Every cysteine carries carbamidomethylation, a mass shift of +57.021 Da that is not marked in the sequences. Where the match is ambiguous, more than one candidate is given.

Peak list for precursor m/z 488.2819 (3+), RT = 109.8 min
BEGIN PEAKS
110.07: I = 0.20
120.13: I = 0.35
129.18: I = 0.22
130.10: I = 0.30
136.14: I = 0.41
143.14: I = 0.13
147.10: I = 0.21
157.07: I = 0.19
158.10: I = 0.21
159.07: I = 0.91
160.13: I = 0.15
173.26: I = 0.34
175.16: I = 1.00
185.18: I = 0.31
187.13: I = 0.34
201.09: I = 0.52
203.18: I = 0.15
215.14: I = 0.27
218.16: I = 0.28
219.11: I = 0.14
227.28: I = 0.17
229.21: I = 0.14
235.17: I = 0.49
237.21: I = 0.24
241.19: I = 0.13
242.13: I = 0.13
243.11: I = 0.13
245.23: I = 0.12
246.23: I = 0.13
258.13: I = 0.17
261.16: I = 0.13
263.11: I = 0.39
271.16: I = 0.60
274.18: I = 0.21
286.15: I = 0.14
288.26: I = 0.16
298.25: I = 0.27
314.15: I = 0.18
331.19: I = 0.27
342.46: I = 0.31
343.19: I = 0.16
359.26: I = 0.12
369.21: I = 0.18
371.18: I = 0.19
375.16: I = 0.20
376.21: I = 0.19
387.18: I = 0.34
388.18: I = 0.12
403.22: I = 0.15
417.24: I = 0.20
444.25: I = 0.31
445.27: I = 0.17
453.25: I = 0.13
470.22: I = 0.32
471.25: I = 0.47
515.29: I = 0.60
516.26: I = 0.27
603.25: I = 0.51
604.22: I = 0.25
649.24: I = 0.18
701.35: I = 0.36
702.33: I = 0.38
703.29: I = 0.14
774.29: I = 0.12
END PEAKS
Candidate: YVLSADIWALLAK, 99%
Modifications: none
Calculated monoisotopic mass: 1461.8232 Da
Precursor error: +0.5 ppm
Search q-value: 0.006
Assignments: immonium W 159.07, y5 515.29, a2 235.17, immonium Y 136.14, b2 263.11, y6 701.35, y4 444.25, y2 218.16, y3 331.19, y1 147.10, b6 649.24, y3-NH3 314.15, y5 2+ 258.13

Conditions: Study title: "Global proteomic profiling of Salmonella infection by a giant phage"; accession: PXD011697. The sample was obtained from Salmonella phage SPN3US. Sample conditions: material: cells; medium: M9CA medium with glucose. Enzyme used for proteolysis: trypsin. The data come from Orbitrap Fusion Lumos. Expect fragment mass errors of up to 0.5 m/z.